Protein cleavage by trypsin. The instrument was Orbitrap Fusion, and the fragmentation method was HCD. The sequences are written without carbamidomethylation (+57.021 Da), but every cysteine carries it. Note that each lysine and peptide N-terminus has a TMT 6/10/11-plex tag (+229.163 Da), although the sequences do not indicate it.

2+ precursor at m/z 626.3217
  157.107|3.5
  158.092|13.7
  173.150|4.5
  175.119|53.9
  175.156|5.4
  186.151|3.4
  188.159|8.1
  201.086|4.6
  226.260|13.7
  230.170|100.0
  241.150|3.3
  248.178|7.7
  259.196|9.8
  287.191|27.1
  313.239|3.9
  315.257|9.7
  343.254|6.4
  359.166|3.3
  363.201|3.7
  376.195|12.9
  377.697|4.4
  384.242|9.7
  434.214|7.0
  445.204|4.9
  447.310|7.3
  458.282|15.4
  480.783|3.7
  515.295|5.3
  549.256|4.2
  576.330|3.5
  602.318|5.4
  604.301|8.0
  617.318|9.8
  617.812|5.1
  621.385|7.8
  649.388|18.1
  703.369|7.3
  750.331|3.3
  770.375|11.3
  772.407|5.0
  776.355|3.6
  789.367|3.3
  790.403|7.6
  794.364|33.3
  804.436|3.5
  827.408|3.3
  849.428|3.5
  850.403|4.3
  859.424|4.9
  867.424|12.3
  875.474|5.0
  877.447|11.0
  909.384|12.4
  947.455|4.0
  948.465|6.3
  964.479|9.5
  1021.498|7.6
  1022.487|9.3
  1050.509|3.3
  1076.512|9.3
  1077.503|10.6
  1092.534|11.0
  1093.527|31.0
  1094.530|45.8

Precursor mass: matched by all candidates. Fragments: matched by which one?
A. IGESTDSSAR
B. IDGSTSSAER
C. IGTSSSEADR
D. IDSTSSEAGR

Pick B, IDGSTSSAER.

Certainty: high, 99%
Ions assigned:
157.11 y1-H2O
158.09 y1-NH3
175.12 y1
230.17 cleaved tag
315.26 a1
343.25 b1
445.20 y4-NH3
458.28 b2
515.30 b3
549.26 y5
602.32 b4
617.32 precursor-H2O++
617.81 precursor-NH3++
703.37 b5
772.41 b6-H2O
776.36 y8-H2O
790.40 b6
794.36 y8
859.42 b7-H2O
877.45 b7
909.38 y9
948.47 b8
1077.50 b9